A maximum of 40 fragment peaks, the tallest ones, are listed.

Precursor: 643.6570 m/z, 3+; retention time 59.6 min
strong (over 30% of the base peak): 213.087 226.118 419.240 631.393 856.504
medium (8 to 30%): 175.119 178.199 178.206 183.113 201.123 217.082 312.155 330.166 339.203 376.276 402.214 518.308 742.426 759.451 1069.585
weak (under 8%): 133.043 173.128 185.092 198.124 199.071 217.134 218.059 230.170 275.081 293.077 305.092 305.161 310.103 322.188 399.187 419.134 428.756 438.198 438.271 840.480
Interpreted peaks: 856.504 -> y7, 419.240 -> y3, 631.393 -> y5, 226.118 -> int(PQ), 213.087 -> int(PD), 518.308 -> y4, 402.214 -> y3-NH3, 312.155 -> b3-H2O, 339.203 -> int(PQI), 175.119 -> y1, 759.451 -> y6, 330.166 -> b3, 183.113 -> b2-H2O, 742.426 -> y6-NH3, 201.123 -> b2, 217.082 -> int(SE), 173.128 -> a2, 305.092 -> int(SGC[Carbamidomethyl]), 428.756 -> y7++, 218.059 -> int(GC[Carbamidomethyl]), 185.092 -> int(PD-CO), 419.134 -> int(SGC[Carbamidomethyl]N), 438.271 -> int(PQIV), 198.124 -> int(PQ-CO), 438.198 -> int(PDPQ), 199.071 -> int(SE-H2O), 322.188 -> y2, 305.161 -> y2-NH3, 275.081 -> int(C[Carbamidomethyl]N), 133.043 -> imm. C(cam)
Putative peptide: ISELSGC[Carbamidomethyl]NPDPQIVPFR
Confidence in the match: high, 99%
Mods: carbamidomethylation on C7; Elemental formula: C84H133N23O27S; Calculated mass: 1927.9462 Da; Precursor mass error: +1.5 ppm; Explained intensity: 86%; Bonds covered: 9 of 16; Protein match: L-2-hydroxyglutarate dehydrogenase, mitochondrial (L2hgdh, Q91YP0); Location: 267-283; Measured neutral mass: 1927.949 Da

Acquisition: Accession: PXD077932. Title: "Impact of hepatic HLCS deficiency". The biological source of the sample is Mus musculus. Recorded for this sample: run type: fraction series; material: liver; genotype: Hlcs floxed; time: 24 h fasted; tmt mix: eGFP-injected control and iCre-injected Hlcs liver knockout; fraction: 21. Cleavage enzyme: trypsin. MS instrument: Orbitrap Fusion Lumos | fragmentation: HCD.